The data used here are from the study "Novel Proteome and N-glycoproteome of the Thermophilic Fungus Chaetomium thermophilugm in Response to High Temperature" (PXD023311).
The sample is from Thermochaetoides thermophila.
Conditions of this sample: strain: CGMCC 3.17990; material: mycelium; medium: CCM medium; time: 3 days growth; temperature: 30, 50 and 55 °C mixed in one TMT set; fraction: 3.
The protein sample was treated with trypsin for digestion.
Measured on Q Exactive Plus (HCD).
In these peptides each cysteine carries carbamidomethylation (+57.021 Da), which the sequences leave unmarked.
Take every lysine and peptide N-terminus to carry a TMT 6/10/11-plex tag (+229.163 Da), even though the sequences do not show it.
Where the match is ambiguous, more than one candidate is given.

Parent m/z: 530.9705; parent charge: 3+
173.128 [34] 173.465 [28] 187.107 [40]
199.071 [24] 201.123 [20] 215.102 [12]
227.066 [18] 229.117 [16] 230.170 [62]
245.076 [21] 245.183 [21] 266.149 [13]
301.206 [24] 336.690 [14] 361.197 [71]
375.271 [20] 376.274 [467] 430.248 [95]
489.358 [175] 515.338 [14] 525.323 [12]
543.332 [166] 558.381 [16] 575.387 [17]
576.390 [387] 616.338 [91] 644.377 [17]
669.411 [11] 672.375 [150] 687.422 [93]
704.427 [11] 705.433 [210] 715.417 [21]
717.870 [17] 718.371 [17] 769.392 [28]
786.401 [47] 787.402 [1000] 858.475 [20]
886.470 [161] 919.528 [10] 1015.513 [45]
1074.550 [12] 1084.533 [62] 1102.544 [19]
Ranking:
#1 AELEDVESLK - 0.99
Elemental formula: C64[13C]8H121N13[15N]2O24; Theoretical neutral mass: 1589.8918 Da; Bond coverage: 9 of 9; Source protein: NmrA-like domain-containing protein (CTHT_0072310, G0SFV9); Protein positions: 63-72; Organism: Chaetomium thermophilum; Stretches of unproven order: none
Fragment matches:
mz,ion
787.402,b5+
376.274,y1+
576.390,y3+
705.433,y4+
489.358,y2+
543.332,b3+
886.470,b6+
672.375,b4+
430.248,b2+
687.422,y4-H2O+
230.170,cleaved tag
1084.533,b8-H2O+
1015.513,b7+
187.107,internal-DV-CO
173.128,internal-SL-CO
769.392,b5-H2O+
301.206,b1+
245.183,y2++
245.076,internal-ED
201.123,internal-SL
858.475,a6+
1102.544,b8+
227.066,internal-ED-H2O
644.377,a4+
558.381,y3-H2O+
229.117,internal-VE
515.338,a3+
1074.550,a8+
215.102,internal-DV
525.323,b3-H2O+
919.528,y6+